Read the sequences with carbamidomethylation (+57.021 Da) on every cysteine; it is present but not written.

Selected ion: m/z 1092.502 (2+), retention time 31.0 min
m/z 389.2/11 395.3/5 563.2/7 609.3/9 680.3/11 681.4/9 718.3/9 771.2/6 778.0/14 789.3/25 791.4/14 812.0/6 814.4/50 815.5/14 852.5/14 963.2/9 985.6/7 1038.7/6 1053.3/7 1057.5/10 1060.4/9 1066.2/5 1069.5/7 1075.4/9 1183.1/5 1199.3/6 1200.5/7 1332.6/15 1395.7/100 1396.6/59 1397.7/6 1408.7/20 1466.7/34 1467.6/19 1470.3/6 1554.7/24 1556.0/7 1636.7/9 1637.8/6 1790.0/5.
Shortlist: {"CVGACGLAPVM[+15.9949]SINEDVYGR": "very likely"}
Mods: oxidation on M11 | Calculated mass: 2182.9809 Da | Bond coverage: 8 of 19 | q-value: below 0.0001 | Precursor neutral mass: 2182.989 Da | Residues whose order the peaks leave open: C1-V2, G3-C5, G6-L7, P9-V10, M11-I13, N14-E15, D16-V17, Y18-R20
Labelled peaks:
395.3,y3
609.3,y5
852.5,y7
1395.7,y12
1466.7,y13
1636.7,y15
963.2,y18^2+
718.3,b7
789.3,b8
985.6,b10
1332.6,b13
771.2,b8-H2O
1396.6,y12 iso1
1467.6,y13 iso1
1637.8,y15 iso1

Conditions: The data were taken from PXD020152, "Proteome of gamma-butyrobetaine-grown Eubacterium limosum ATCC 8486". Sample species: Eubacterium limosum. The sample: strain: ATCC 8486; genome: CP019962.1; material: cells; treatment: gamma-butyrobetaine as growth substrate; dose: 50 mM; medium: defined anaerobic low salt medium. The proteins were cleaved with trypsin. The spectra were recorded on Orbitrap Fusion. Fragments were measured at unit resolution, so match them within 0.5 m/z.